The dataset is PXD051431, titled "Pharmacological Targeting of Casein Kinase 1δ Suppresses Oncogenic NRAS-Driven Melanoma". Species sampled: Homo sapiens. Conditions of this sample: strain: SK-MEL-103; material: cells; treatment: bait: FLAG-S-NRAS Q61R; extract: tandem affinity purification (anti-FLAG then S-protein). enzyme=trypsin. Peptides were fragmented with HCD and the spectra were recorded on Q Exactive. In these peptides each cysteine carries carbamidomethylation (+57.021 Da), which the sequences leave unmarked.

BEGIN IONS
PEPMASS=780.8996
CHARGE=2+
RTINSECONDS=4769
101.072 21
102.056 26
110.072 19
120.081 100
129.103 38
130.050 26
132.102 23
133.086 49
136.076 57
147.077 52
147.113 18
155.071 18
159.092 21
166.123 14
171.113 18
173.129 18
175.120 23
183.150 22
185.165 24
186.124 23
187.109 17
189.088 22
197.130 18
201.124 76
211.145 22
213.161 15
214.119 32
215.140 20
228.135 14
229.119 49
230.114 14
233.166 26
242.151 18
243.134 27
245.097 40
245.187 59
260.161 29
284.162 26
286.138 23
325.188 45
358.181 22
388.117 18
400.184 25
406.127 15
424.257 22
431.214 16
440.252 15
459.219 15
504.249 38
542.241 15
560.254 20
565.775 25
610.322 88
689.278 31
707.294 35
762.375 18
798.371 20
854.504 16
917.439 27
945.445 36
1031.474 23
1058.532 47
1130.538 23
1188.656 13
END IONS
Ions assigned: 132.102 y1 | 245.187 y2 | 854.504 y8 | 189.088 b2 | 431.214 b4 | 560.254 b5 | 707.294 b6 | 917.439 b8 | 1031.474 b9 | 1130.538 b10 | 284.162 b3-H2O | 542.241 b5-H2O | 689.278 b6-H2O | 102.056 immonium E
Proposed peptides: {"TSIEEM(ox)PLNVADLI": 0.99}
Modified residues: oxidation on M6
Molecular formula: C67H113N15O25S
Calculated mass: 1559.7753 Da
Intensity explained: 20%
Bond coverage: 9 of 13
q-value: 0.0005
Source protein: Eukaryotic initiation factor 4A-I (EIF4A1, P60842)
Protein positions: 393-406
Protein's organism: Homo sapiens
Neutral mass: 1559.785 Da